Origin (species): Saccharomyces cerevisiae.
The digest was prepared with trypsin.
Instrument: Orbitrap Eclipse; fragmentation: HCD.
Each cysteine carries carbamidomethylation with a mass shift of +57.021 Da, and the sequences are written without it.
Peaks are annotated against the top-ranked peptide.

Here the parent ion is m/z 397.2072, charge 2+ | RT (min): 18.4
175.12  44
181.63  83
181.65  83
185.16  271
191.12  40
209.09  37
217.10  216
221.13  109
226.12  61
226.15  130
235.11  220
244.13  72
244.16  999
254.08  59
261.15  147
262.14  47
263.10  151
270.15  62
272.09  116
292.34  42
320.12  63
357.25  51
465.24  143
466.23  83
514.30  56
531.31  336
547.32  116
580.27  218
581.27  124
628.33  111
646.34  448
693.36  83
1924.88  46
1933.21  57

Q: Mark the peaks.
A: y2 = 244.16 | y3 = 357.25 | y5 = 531.31 | y6 = 646.34 | b2 = 263.10 | y2-18 = 226.15 | y6-18 = 628.33 | a2 = 235.11

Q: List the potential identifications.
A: FDSSLPK
P(correct): 95%
Lower-ranked matches: none close

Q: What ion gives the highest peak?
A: What appears at m/z 244.16 is y2, namely the last 2 residues (PK), charge 1+.

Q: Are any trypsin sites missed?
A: The peptide contains none.

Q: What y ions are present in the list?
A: y2, y3, y5 and y6.

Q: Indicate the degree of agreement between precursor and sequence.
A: Expected m/z 397.2082; deviation -2.4 ppm.